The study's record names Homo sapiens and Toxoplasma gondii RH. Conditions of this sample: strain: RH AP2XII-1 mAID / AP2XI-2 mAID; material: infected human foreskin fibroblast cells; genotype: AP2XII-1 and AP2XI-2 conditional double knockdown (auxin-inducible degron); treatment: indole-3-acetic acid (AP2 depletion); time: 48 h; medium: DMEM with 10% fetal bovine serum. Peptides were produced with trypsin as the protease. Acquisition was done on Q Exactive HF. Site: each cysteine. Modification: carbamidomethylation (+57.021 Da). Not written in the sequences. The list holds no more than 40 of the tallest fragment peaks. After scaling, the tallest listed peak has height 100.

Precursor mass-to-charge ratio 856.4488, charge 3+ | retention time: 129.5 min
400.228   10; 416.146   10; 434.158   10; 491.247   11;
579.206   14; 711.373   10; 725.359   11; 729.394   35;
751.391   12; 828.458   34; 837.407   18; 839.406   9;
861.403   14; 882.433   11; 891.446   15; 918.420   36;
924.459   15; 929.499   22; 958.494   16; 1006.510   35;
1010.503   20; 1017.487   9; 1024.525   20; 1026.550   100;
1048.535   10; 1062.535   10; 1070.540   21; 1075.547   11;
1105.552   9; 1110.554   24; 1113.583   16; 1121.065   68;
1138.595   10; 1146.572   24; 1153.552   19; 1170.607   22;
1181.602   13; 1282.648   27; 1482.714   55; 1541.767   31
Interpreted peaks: 400.23 = y3 +PQR, 729.39 = y6 +SLE, 828.46 = y7 +V, 929.50 = y8 +T, 1026.55 = y9 +P, 1113.58 = y10 +S, 1006.51 = y18^2, 1070.54 = y19^2 +Q, 1121.07 = y20^2 +T, 1170.61 = y21^2 +V, 1541.77 = b14, 711.37 = y6-18, 725.36 = b6-17, 1010.50 = b8-17, 1075.55 = b20-18^2
Call: LNVTQWERPTASASPTVSLEPQR - 0.90
Modified residues: none
Molecular formula: C111H179N33O37
Mass error: +4.1 ppm
Share of listed intensity explained: 51%
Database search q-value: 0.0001
Protein: WW domain containing protein (BN1205_014590, B9PY18)
Location: 37-59